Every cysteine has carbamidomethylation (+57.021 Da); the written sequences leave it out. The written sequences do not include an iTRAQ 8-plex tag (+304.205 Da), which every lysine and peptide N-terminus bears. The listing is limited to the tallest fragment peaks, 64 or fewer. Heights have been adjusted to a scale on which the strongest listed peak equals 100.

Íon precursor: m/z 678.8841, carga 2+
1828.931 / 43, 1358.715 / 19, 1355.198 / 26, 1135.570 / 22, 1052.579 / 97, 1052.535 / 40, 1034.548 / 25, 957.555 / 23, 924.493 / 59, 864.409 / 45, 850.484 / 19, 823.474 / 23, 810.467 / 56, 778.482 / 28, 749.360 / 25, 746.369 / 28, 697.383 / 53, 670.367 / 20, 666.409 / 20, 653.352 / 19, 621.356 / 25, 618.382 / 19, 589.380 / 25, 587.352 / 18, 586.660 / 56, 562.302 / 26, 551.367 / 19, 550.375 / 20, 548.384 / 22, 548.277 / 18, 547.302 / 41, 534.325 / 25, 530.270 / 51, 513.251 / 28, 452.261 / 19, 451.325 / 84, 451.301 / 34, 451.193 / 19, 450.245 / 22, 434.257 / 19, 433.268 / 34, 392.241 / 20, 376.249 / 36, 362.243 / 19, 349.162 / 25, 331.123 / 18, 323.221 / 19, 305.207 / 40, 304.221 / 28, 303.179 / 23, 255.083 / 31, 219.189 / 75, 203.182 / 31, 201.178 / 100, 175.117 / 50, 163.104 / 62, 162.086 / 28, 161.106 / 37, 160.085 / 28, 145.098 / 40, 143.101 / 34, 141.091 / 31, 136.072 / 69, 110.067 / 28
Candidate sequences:
1. QTYIPFQR (firm, 99%)
Formula: C56[13C]7H97N16[15N]O16
Calculated monoisotopic mass: 1355.7504 Da
Precursor error: +2.4 ppm
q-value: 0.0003
Observed mass: 1355.754 Da
Order not fixed by the main ion series: none
Interpreted peaks: y1 175.117 | y2 303.179 | y3 450.245 | y4 547.302 | y7 924.493 | b1 433.268 | b2 534.325 | b3 697.383 | b4 810.467 | y4-NH3 530.270 | precursor-NH3++ 670.367

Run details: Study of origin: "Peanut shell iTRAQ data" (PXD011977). The specimen is from Arachis hypogaea. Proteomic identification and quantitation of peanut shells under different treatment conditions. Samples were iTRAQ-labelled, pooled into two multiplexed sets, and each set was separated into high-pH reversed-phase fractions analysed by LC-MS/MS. Experimental condition: run type: fraction series; material: shell; extract: high-pH reversed-phase peptide fraction; itraq channels: mixed treatment conditions. Digestion was done with trypsin. The measurements were made on TripleTOF 5600.